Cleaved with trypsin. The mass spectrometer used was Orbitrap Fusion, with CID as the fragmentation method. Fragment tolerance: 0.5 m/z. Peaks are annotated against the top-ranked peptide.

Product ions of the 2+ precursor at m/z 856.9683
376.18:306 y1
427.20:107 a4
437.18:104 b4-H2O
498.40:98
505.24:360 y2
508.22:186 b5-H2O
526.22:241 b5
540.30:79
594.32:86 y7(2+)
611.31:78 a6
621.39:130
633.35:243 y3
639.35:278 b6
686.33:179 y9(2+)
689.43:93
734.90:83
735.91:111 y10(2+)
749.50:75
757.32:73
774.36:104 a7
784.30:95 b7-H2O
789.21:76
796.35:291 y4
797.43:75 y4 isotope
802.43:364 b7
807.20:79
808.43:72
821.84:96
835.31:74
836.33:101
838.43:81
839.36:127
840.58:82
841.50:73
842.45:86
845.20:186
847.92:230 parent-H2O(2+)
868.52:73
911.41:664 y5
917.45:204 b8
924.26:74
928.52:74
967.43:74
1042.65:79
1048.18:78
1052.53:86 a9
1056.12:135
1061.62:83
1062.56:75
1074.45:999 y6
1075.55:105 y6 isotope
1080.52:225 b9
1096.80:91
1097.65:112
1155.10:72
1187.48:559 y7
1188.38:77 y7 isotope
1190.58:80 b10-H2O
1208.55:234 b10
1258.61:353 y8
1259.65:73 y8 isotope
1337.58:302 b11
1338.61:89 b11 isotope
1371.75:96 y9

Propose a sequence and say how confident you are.
ELVLALYDYQEK(+229.16) (prob. 99%)

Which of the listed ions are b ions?
b5, b6, b7, b8, b9, b10 and b11.

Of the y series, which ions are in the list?
y1, y2, y3, y4, y5, y6, y7, y8, y9 and y10.

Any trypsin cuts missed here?
Count: 0.

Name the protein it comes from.
Spectrin alpha chain, non-erythrocytic 1 (SPTAN1, Q13813), residues 970 to 981.